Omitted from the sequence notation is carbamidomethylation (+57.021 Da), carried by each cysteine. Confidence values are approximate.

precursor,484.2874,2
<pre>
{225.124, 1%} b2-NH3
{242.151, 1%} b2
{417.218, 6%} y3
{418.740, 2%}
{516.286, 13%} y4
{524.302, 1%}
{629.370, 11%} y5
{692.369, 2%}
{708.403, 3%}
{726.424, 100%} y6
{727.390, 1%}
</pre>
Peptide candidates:
- LQPLVNQR, probability 0.50
- LQPIVNQR, probability 0.50
Precursor neutral mass: 966.560 Da

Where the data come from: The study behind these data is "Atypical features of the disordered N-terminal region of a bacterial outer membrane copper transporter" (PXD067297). The sample is from Caulobacter vibrioides NA1000. Sample conditions: strain: NA1000; medium: PYE. The peptides come from proteins digested with trypsin. The data come from timsTOF Pro.